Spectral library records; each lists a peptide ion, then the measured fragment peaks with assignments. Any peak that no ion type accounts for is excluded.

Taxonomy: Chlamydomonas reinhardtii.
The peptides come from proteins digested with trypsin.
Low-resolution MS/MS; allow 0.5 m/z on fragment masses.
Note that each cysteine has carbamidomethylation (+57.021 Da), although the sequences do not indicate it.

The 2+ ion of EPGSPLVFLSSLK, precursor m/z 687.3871
347.21 [67] (y3), 353.15 [278] (b4-H2O),
397.28 [67] (y7^2), 434.28 [202] (y4),
435.31 [40] (y4 isotope), 450.13 [66] (b5-H2O),
502.49 [397] (y9^2), 547.34 [174] (y5),
548.31 [63] (y5 isotope), 563.32 [463] (b6-H2O),
564.34 [120] (b6-H2O isotope), 574.53 [77] (y11^2),
662.43 [563] (b7-H2O), 663.42 [120] (b7-H2O isotope),
694.48 [611] (y6), 695.46 [196] (y6 isotope),
793.53 [516] (y7), 794.52 [190] (y7 isotope),
809.49 [116] (b8-H2O), 810.56 [51] (b8-H2O isotope),
906.70 [52] (y8), 922.53 [96] (b9-H2O),
1003.69 [1000] (y9), 1004.69 [477] (y9 isotope)
Probability correct: 0.99

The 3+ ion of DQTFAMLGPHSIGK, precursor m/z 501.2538
226.08 [29] (b2-H2O), 244.06 [163] (b2),
345.21 [47] (b3), 348.34 [67] (y7^2),
395.42 [155] (b7-H2O^2), 404.22 [93] (y4),
470.37 [64] (y9^2), 474.21 [40] (b4-H2O),
492.43 [130] (b4), 493.37 [43] (b4 isotope),
495.45 [201] (p-H2O^3), 579.50 [390] (y11^2),
621.03 [152] (y12-H2O^2), 630.04 [1000] (y12^2),
650.00 [148] (b12^2), 669.51 [82] (b13-H2O^2),
678.47 [204] (b13^2), 695.37 [31] (y7)
Probability correct: 0.99